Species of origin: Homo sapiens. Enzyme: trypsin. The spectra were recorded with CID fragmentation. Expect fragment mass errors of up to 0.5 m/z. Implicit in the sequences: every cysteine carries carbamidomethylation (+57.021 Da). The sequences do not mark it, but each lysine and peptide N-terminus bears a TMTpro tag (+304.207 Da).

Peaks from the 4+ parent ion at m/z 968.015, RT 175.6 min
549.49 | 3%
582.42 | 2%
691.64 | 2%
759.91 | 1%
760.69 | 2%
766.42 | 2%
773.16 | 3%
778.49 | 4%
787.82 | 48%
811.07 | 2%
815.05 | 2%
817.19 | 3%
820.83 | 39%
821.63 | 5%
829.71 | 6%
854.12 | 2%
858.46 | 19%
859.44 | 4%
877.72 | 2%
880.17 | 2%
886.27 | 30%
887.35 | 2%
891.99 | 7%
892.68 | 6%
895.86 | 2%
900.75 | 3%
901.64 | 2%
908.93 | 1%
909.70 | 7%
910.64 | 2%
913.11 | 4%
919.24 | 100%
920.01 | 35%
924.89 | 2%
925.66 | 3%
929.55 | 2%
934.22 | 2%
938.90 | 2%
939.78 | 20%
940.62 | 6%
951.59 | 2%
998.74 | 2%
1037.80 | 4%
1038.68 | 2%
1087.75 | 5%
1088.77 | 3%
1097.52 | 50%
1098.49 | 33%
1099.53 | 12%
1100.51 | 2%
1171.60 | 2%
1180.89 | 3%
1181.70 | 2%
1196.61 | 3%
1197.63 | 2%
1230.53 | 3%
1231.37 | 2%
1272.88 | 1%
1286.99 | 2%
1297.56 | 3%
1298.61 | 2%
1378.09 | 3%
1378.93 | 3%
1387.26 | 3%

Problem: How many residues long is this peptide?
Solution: Peptide length = 29 residues.

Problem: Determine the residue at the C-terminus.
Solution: Arginine, R.

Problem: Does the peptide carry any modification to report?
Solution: No modifications to list.

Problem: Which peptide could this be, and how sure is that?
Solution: MKEIAEAYLGYPVTNAVITVPAYFNDSQR
Confidence: 0.99

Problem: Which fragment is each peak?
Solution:
- b10++, 858.46
- y7, 929.55
- b11++, 939.78
- y9, 1097.52
- y9 M+1, 1098.49
- b16++, 1180.89
- y10, 1196.61
- y10 M+1, 1197.63
- y11, 1297.56
- y11 M+1, 1298.61

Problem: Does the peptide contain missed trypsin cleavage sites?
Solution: 1, on the C-terminal side of K2.

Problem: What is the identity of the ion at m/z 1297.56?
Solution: Identity of m/z 1297.56: y11 - the last 11 residues (TVPAYFNDSQR), charge 1+.

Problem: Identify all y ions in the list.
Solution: y7, y9, y10 and y11.

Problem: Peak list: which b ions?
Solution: b10, b11 and b16.